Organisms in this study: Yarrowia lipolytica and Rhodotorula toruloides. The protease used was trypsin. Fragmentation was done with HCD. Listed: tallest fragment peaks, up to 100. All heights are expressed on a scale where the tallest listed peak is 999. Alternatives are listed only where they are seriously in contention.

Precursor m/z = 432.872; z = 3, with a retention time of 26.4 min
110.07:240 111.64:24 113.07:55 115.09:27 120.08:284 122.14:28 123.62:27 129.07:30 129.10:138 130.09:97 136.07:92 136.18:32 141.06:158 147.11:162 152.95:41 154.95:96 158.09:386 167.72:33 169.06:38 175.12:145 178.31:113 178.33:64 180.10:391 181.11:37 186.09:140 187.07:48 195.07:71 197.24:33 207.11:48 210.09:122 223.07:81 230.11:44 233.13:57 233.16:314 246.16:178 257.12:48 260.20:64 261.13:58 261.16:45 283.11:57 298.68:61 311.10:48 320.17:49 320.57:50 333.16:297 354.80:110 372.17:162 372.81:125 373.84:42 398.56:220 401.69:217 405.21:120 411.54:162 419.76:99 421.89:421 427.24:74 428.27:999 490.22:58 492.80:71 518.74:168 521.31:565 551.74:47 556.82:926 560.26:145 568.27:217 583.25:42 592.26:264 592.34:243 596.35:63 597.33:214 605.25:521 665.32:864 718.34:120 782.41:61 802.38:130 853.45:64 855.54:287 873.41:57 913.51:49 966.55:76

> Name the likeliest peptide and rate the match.
LM[+15.9949]YAHPYTER
Chance of being right: 99%
Alternative assignments: -

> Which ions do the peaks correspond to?
665.32 → y5
158.09 → y1-NH3
333.16 → y5(2+)
592.26 → y9(2+)
110.07 → H immonium
401.69 → y6(2+)
568.27 → y4
518.74 → y8(2+)
372.17 → int YAH
411.54 → parent-CH4SO(3+)
175.12 → y1
560.26 → y9-CH4SO(2+)
802.38 → y6
405.21 → y3
136.07 → Y immonium
261.13 → b2
873.41 → y7
583.25 → y9-H2O(2+)

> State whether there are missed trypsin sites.
No missed sites.

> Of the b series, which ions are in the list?
b2.

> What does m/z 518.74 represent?
At m/z 518.74 the ion is y8(2+), which denotes the last 8 residues (YAHPYTER), charge 2+.

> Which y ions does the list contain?
y1, y3, y4, y5, y6, y7, y8 and y9.